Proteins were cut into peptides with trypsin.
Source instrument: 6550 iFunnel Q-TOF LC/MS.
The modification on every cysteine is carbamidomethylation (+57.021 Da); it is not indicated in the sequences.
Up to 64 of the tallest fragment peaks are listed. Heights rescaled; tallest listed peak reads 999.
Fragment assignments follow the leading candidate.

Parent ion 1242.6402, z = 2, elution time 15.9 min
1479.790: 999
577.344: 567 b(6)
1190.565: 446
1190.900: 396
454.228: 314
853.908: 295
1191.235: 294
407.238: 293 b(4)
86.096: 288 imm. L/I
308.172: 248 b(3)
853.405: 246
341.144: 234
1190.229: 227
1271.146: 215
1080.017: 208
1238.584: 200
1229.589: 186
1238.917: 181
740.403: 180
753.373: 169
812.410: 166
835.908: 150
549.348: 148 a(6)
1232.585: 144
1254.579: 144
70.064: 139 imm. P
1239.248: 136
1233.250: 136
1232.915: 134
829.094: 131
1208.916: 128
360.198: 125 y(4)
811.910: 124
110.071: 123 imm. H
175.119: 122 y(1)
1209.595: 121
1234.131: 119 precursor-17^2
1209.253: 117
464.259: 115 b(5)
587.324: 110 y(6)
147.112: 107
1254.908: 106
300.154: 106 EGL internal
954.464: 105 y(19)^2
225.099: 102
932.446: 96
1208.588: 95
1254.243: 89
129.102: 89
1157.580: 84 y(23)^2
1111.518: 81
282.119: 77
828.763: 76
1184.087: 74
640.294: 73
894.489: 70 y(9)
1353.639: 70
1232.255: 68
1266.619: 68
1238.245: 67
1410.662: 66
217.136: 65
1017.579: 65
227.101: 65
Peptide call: GLHVGLPEGLMGNSEVGHLNIGAGR
Assignment confidence: 90%
Also possible: none
Mods: none
Formula: C106H174N34O33S
Mass error: -1.8 ppm
Explained intensity: 26%
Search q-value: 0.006
Neutral mass: 2483.266 Da